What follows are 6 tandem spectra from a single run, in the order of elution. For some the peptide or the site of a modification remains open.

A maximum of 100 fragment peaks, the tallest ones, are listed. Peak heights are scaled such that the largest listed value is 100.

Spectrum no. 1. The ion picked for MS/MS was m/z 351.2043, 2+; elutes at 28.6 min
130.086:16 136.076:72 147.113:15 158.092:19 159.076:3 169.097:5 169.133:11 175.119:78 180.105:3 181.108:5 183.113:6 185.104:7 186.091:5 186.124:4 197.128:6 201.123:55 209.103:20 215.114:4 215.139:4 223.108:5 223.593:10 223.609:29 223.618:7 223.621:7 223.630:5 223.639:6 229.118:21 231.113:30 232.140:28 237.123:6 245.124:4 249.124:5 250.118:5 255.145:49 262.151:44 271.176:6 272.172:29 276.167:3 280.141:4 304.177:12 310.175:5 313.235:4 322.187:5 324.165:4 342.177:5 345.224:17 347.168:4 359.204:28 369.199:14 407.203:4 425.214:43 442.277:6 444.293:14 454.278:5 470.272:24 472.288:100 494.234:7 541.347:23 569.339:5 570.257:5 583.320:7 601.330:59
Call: none found
Observed mass: 700.394 Da

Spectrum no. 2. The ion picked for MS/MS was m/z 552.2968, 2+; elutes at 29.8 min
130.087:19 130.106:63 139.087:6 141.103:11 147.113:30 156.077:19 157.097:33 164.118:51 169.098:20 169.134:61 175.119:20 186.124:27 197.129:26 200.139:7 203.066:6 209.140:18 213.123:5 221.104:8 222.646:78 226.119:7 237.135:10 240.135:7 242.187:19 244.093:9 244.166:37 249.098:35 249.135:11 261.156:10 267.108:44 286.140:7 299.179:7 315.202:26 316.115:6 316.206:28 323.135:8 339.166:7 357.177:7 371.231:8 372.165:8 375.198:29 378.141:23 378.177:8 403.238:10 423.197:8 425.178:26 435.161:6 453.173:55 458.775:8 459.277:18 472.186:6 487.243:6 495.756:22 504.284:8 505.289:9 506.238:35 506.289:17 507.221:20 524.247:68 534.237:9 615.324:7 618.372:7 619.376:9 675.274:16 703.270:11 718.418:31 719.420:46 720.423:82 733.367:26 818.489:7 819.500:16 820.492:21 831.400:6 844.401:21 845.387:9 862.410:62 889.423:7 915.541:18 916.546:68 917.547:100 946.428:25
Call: LKENLMNNK (prob. 95%)
Chemical formula: C46H82N14O15S; Calculated mass: 1102.5805 Da; Cleavages seen: 7 of 8; Observed mass: 1102.579 Da
Fragment assignments: 130.087 y1-NH3, 147.113 y1, 242.187 b2, 261.156 y2, 371.231 b3, 375.198 y3, 423.197 y7-NH3++, 487.243 y8-NH3++, 495.756 y8++, 506.238 y4, 733.367 y6, 844.401 y7-H2O, 845.387 y7-NH3, 862.410 y7

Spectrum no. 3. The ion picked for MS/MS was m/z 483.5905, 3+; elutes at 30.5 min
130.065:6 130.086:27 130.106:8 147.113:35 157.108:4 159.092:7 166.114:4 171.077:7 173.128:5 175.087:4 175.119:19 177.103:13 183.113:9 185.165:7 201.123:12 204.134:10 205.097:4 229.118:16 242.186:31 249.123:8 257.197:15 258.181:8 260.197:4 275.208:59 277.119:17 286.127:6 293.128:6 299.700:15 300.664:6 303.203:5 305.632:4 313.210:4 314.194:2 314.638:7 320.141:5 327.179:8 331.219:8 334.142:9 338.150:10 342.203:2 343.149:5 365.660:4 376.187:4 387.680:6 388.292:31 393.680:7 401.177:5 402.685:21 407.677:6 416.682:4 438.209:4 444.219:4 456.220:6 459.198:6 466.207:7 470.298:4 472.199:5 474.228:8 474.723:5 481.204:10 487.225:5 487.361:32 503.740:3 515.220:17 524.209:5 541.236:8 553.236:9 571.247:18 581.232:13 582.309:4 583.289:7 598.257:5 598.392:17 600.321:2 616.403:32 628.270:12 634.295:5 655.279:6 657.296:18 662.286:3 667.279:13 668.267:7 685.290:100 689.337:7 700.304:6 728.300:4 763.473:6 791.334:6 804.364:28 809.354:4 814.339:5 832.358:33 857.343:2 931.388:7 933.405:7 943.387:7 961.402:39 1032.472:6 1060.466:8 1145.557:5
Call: unassigned
Observed mass: 1447.750 Da

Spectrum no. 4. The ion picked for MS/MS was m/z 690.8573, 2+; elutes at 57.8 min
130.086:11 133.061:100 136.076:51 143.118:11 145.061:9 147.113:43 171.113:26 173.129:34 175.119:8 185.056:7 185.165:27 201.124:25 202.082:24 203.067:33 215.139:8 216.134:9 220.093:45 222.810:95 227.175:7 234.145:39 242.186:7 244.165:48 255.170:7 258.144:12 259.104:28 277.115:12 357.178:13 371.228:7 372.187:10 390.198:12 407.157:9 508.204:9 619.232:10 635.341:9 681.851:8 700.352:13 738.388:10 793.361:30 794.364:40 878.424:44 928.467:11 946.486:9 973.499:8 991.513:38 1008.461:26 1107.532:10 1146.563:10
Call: IKETYNEILGSN (prob. 95%)
Chemical formula: C60H97N15O22; Calculated mass: 1379.6933 Da; Cleavages seen: 8 of 11; Observed mass: 1379.700 Da
Fragment assignments: 133.061 y1, 136.076 Y immonium, 143.118 LG-CO internal, 145.061 GS internal, 171.113 LG internal, 202.082 y2-H2O, 203.067 y2-NH3, 220.093 y2, 227.175 IL internal, 242.186 b2, 258.144 KE internal, 259.104 y3-H2O, 277.115 y3, 357.178 NEI internal, 371.228 b3, 372.187 y4-H2O, 390.198 y4, 407.157 YNE internal, 508.204 ETYN internal, 635.341 b5, 681.851 p-H2O++, 878.424 b7, 973.499 b8-H2O, 991.513 b8

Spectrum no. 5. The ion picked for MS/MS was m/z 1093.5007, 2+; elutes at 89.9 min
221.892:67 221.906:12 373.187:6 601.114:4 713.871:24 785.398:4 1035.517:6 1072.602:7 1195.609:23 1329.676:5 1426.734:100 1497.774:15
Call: NDGEDSAAPPC(+57.02)PMVVFINPR (prob. 60%); else other (prob. 40%)
Observed mass: 2184.987 Da
Fragment assignments: 713.871 y12++, 1072.602 y9, 1329.676 y11, 1426.734 y12, 1497.774 y13

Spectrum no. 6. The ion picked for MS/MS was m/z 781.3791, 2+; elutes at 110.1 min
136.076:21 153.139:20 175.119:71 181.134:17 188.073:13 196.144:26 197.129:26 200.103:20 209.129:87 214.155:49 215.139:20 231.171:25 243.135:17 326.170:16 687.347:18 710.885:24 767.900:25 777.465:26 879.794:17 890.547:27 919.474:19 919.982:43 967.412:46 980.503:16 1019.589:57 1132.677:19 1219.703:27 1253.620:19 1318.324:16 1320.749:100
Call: unassigned
Observed mass: 1560.744 Da

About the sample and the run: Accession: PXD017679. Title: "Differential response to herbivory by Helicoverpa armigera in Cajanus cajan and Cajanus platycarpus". Sample: Cajanus cajan. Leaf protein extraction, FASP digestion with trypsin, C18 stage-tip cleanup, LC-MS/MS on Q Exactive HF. Experimental condition: material: leaf. The enzyme used for digestion was trypsin. Which instrument? Q Exactive HF.